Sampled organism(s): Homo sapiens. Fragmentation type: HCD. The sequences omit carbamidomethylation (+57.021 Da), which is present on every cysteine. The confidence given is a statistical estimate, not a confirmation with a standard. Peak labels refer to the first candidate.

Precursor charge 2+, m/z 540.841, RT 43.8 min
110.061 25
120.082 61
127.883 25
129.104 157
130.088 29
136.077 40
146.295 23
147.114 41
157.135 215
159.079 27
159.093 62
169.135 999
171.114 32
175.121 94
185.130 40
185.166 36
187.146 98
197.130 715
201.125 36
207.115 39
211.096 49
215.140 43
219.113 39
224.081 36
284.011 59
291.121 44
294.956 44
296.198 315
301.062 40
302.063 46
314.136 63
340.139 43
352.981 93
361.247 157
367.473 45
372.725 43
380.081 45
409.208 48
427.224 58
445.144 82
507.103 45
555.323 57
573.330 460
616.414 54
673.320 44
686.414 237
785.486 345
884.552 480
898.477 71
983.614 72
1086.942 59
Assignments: 147.114: y1 +K; 361.247: y3 +TL; 573.330: y5 +PD; 686.414: y6 +L; 785.486: y7 +V; 884.552: y8 +V; 983.614: y9 +V; 197.130: b2 +PV; 296.198: b3 +V; 129.104: y1-H2O; 130.088: y1-NH3; 555.323: y5-H2O; 169.135: a2; 187.146: internal TL-CO; 215.140: internal TL; 314.136: internal PDT; 427.224: internal LPDT
Assignment: PVVVLPDTLK
Confidence in the match: 0.99
Modified residues: none | Intensity explained: 71% | Backbone bonds with an ion: 7 of 9 | Species: Homo sapiens | Measured neutral mass: 1079.667 Da | Stretches of unproven order: P6-D7, T8-L9